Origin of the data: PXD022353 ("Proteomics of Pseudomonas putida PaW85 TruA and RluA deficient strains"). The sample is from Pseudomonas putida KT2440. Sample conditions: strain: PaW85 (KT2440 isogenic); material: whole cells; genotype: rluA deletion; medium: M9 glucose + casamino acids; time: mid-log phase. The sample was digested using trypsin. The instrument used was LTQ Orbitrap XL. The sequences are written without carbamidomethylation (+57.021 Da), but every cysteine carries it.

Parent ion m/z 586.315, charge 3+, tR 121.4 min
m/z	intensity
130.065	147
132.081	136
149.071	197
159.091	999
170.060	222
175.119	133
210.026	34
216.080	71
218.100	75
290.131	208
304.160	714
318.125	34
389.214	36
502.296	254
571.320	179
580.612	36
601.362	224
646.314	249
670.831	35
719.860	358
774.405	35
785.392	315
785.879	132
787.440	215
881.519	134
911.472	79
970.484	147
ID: TRAELVDGQWVINGAK (0.45) or TRAELVNGEWVINGAK (0.45)
More than one sequence is compatible with the scan.
Annotated peaks, assuming the first:
- 159.091: W immonium
- 389.214: y4
- 502.296: y5
- 571.320: b5
- 601.362: y6
- 787.440: y7
- 970.484: b9